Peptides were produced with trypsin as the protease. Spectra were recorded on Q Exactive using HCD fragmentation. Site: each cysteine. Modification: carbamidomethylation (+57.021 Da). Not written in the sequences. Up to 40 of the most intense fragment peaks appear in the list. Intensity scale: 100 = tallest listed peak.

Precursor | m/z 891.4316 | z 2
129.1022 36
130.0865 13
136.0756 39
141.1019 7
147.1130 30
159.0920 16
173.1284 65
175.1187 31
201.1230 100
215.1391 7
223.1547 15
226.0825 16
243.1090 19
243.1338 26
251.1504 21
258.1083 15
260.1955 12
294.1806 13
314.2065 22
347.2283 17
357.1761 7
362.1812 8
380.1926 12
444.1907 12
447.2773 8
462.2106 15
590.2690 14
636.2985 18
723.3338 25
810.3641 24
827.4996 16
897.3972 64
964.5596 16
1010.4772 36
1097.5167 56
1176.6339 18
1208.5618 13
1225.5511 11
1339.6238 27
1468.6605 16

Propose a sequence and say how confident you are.
SLLENQSLSSSCESLK
Estimated confidence: 99%

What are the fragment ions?
147.1130: y1 | 260.1955: y2 | 347.2283: y3 | 636.2985: y5 | 723.3338: y6 | 810.3641: y7 | 897.3972: y8 | 1010.4772: y9 | 1097.5167: y10 | 1225.5511: y11 | 1339.6238: y12 | 1468.6605: y13 | 201.1230: b2 | 314.2065: b3 | 129.1022: y1-H2O | 130.0865: y1-NH3 | 1208.5618: y11-NH3 | 173.1284: a2 | 215.1391: LE-CO internal | 243.1090: NQ internal | 243.1338: LE internal | 357.1761: LEN internal

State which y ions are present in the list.
y1, y2, y3, y5, y6, y7, y8, y9, y10, y11, y12 and y13.

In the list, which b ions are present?
b2 and b3.

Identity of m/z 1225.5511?
m/z 1225.5511: y11, the last 11 residues (QSLSSSCESLK), charge 1+.